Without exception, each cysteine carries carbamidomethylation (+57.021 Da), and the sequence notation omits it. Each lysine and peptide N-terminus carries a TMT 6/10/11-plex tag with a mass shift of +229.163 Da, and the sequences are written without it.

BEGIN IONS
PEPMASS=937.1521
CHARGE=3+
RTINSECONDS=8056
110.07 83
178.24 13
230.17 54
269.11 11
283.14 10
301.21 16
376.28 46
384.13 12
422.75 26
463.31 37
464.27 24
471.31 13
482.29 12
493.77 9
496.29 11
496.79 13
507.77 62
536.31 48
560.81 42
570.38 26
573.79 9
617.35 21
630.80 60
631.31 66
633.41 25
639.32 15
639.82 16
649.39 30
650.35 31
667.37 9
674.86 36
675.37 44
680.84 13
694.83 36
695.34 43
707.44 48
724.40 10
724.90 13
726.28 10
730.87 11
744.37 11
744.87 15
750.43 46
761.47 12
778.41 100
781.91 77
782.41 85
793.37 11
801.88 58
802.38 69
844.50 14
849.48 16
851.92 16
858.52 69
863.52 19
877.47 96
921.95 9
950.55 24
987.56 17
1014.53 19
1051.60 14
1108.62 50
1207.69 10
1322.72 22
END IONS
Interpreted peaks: 376.28 = y1+ | 536.31 = y2+ | 649.39 = y3+ | 750.43 = y4+ | 863.52 = y5+ | 950.55 = y6+ | 1051.60 = y7+ | 1108.62 = y8+ | 1207.69 = y9+ | 1322.72 = y10+ | 301.21 = b1+ | 464.27 = b2+ | 650.35 = b3+ | 778.41 = b4+ | 877.47 = b5+ | 1014.53 = b6+ | 507.77 = b6++ | 630.80 = b8++ | 694.83 = b9++ | 744.37 = b10++ | 801.88 = b11++ | 793.37 = b11-NH3++ | 849.48 = a5+ | 269.11 = internal HM | 384.13 = internal HMD | 110.07 = imm. H | 230.17 = whole tag | 631.31 = b8++ iso1 | 695.34 = b9++ iso1 | 744.87 = b10++ iso1 | 802.38 = b11++ iso1
Proposed sequence: AYWQVHMDQVDVGTSLTLCK
Match probability: 99%
Modifications: only the fixed ones
Elemental formula: C119[13C]8H199N29[15N]2O36S2
Error: +0.0 ppm
Intensity explained: 60%
Observed mass: 2808.434 Da

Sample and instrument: Sample origin: Felis catus. Recorded for this sample: material: kidney medulla. enzyme=trypsin. Mass spectrometer used: Orbitrap Fusion Lumos.